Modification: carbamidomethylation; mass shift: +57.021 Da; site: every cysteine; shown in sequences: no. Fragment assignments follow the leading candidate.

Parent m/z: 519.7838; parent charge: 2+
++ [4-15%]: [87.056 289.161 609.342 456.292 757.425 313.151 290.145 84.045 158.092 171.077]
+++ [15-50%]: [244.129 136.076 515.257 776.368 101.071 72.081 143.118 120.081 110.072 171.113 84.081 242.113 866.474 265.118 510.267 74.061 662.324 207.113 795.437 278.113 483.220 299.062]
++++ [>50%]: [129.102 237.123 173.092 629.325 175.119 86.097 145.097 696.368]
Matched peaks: 175.119 = y1, 510.267 = y4, 609.342 = y5, 696.368 = y6, 795.437 = y7, 866.474 = y8, 173.092 = b2, 244.129 = b3, 158.092 = y1-17, 74.061 = a1, 145.097 = a2, 72.081 = imm(V), 136.076 = imm(Y)
Potential peptides: {"TAAVSVATYR": 0.99}
Mods: none; Bonds covered: 6 of 9; From protein: GntR family transcriptional regulator (OGH68_04885, A0ABY6IKS7); Protein's organism: Streptomyces peucetius; Precursor neutral mass: 1037.553 Da; Residues the ladder does not order: T1-A2, A7-Y9

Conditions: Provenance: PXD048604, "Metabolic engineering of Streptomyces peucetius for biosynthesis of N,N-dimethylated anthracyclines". The origin of the sample is Streptomyces peucetius subsp. caesius. Digested with trypsin. The peptide ions were fragmented by HCD; the mass spectrometer was Q Exactive HF.